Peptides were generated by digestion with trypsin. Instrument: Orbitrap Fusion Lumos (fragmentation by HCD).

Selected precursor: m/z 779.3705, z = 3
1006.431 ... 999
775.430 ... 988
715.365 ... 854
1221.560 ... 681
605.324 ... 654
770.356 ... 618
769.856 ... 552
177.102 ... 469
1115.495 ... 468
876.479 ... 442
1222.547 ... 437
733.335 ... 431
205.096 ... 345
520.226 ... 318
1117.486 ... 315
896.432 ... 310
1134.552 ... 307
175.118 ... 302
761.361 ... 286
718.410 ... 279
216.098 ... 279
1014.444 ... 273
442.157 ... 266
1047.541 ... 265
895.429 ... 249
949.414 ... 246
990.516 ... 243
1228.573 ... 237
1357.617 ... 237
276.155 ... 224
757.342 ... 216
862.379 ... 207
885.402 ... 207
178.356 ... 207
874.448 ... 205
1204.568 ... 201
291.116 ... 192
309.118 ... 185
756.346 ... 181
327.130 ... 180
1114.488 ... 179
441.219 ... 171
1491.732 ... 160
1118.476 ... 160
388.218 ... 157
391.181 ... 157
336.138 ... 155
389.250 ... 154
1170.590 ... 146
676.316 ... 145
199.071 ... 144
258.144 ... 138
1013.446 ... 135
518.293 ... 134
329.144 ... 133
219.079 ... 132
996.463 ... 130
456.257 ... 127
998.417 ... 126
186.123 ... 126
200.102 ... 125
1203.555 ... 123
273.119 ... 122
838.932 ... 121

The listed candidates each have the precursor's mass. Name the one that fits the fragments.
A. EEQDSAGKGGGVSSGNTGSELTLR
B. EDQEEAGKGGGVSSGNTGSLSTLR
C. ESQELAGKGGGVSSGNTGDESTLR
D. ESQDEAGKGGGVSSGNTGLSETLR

(D)
Count of matched b and y ions: 12 for A, 2 for B, 3 for C and 14 for D.

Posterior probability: 99%
Peaks accounted for: 175.118 (y1), 186.123 (y3-H2O^2+), 199.071 (b2-H2O), 258.144 (internal GLS), 273.119 (internal GNT), 327.130 (b3-H2O), 388.218 (y7^2+), 389.250 (y3), 442.157 (b4-H2O), 518.293 (y4), 605.324 (y5), 718.410 (y6), 775.430 (y7), 838.932 (y18^2+), 874.448 (y19^2+), 876.479 (y8), 990.516 (y9), 998.417 (b11-H2O), 1047.541 (y10), 1115.495 (b12), 1204.568 (y12-NH3), 1491.732 (y16)